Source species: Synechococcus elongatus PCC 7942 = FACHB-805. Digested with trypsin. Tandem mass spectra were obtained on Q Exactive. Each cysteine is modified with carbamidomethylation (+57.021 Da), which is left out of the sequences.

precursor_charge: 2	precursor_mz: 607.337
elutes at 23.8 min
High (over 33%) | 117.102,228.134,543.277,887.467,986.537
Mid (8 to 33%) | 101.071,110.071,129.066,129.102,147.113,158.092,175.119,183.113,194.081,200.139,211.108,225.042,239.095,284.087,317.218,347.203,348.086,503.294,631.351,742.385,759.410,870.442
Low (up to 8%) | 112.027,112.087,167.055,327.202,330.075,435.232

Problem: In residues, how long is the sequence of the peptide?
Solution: Length: 11 residues.

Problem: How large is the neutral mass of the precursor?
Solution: Subtract 1.00728 from the m/z and multiply the result by 2: 1212.659 Da.

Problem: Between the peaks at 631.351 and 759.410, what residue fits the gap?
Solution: The match is glutamine (Q): gap 128.059, residue mass 128.059.

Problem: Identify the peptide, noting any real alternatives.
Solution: VQVQQQGVTAR
Probability: 0.99
Other candidates: none close

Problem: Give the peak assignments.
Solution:
m/z 101.07: immonium Q
m/z 112.09: immonium R-NH3
m/z 158.09: y1-NH3
m/z 175.12: y1
m/z 200.14: a2
m/z 211.11: b2-NH3
m/z 228.13: b2
m/z 327.20: b3
m/z 347.20: y3
m/z 435.23: y8-H2O 2+
m/z 503.29: y5
m/z 631.35: y6
m/z 742.39: y7-NH3
m/z 759.41: y7
m/z 870.44: y8-NH3
m/z 887.47: y8
m/z 986.54: y9

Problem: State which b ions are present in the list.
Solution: b2 and b3.

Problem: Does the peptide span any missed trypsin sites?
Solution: No missed cleavages.